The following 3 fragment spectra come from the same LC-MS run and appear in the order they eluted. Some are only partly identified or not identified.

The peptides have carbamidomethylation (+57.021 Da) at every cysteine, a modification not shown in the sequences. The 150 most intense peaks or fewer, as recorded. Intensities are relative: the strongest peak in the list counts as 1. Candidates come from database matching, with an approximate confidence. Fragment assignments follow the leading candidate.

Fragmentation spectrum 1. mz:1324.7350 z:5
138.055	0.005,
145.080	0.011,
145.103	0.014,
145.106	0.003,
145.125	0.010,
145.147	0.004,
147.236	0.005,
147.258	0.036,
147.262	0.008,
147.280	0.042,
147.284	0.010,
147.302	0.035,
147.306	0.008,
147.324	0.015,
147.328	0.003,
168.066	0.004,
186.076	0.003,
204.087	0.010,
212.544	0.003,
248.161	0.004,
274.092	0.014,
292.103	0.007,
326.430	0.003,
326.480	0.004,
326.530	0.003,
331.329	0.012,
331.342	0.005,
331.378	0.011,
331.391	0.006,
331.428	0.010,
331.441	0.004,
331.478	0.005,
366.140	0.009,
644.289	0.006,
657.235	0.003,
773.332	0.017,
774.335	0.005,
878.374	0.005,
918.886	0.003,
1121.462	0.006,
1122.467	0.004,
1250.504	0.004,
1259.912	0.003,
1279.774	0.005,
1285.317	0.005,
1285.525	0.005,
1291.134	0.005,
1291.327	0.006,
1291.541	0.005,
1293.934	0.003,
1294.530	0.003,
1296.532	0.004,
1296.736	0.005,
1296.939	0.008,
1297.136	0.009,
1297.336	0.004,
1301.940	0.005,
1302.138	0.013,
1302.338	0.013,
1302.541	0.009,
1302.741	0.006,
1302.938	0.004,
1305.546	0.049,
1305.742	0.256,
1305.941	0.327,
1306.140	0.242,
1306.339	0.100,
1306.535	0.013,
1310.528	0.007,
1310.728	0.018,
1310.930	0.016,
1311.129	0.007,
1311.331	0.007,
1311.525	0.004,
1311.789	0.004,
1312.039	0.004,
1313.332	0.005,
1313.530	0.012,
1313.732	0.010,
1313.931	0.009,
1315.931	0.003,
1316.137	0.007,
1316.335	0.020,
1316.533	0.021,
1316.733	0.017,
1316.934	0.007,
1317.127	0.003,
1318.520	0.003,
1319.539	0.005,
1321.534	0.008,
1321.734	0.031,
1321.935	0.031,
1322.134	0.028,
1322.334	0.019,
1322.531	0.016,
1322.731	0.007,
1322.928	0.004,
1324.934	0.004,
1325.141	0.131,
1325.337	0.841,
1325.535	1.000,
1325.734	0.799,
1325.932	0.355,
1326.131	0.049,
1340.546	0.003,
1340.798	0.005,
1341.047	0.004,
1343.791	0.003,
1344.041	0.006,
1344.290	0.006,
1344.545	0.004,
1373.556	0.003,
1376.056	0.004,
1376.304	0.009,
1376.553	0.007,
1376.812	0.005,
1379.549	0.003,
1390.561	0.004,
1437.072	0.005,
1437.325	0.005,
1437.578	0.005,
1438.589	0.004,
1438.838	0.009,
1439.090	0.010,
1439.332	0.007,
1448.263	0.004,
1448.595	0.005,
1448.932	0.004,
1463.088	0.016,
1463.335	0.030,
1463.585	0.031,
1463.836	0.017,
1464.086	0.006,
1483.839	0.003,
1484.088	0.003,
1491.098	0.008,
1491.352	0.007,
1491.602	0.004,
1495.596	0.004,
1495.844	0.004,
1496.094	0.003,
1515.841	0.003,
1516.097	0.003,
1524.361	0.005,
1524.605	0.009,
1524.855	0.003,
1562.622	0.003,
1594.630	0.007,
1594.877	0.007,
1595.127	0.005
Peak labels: no ion series assigned
Suggested sequence: not identified
Observed mass: 6618.639 Da

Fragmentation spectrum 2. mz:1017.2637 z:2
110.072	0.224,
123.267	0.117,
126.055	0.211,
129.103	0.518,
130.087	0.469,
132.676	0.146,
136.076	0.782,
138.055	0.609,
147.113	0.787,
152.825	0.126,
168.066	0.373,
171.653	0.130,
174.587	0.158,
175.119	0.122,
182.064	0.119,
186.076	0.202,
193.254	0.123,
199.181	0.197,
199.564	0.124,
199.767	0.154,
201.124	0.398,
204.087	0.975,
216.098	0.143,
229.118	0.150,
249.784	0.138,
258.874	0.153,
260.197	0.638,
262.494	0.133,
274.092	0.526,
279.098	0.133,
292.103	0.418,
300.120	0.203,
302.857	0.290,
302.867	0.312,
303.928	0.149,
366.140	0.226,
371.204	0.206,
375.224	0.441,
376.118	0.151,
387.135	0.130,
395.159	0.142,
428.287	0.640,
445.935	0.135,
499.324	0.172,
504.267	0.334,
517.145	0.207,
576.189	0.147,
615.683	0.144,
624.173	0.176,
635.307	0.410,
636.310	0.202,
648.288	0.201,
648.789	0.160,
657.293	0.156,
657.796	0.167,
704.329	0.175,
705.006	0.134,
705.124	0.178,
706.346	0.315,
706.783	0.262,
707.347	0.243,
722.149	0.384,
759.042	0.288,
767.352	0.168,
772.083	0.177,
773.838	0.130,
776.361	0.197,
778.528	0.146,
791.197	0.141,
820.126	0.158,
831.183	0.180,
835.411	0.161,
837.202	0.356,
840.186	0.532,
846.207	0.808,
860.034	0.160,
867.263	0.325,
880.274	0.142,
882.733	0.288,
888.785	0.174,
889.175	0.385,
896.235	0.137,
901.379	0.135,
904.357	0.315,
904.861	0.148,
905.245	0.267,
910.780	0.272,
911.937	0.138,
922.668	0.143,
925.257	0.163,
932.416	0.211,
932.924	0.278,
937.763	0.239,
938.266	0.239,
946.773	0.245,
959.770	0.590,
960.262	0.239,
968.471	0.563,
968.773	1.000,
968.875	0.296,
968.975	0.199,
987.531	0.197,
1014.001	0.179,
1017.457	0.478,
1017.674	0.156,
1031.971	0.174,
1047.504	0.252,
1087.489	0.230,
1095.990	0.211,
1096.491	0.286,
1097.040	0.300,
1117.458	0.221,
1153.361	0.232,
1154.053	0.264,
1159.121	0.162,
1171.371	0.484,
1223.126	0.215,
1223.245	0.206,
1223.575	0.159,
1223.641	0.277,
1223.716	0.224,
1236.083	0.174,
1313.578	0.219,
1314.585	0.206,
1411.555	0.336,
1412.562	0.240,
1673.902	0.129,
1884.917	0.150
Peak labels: no ion series assigned
Suggested sequence: not identified
Observed mass: 2032.513 Da

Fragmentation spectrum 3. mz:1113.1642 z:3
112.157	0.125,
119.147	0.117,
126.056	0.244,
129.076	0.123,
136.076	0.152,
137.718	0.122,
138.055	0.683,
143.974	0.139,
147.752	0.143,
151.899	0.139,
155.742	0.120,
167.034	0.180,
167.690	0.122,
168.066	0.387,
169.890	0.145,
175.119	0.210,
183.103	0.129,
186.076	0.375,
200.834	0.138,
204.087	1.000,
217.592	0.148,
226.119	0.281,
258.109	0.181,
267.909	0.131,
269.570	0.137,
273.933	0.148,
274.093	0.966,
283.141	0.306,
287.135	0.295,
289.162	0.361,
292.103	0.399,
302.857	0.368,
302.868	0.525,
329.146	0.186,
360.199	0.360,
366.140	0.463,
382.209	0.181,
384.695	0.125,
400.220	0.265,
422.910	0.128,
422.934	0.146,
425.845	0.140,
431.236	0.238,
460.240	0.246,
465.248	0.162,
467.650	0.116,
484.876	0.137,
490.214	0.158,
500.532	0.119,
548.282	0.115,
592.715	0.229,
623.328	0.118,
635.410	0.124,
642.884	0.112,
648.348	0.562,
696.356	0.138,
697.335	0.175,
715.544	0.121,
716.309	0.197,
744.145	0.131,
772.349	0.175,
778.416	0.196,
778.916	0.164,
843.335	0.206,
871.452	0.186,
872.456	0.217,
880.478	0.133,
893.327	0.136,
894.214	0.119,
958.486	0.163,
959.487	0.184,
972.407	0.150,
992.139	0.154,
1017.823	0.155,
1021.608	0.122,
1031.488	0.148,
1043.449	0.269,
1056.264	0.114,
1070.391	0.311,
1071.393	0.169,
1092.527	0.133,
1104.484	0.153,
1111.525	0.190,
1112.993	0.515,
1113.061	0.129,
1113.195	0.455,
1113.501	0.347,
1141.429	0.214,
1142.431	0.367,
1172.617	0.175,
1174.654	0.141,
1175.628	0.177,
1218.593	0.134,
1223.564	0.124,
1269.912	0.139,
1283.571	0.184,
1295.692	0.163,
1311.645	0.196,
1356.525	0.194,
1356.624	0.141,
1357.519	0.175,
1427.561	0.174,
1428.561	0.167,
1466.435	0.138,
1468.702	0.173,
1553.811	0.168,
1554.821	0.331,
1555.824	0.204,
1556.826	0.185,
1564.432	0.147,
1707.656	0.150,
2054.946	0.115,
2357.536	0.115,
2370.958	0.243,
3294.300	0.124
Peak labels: no ion series assigned
Suggested sequence: unidentified
Observed mass: 3336.471 Da

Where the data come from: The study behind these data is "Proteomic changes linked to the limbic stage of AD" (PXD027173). The sample analysed here came from Homo sapiens. Sample details: material: brain tissue, entorhinal cortex; clinical group: Alzheimer's disease (Braak stage III-IV); extract: Fe(III)-IMAC phosphopeptide enrichment. Cleaved with trypsin. These are HCD spectra acquired on Q Exactive HF.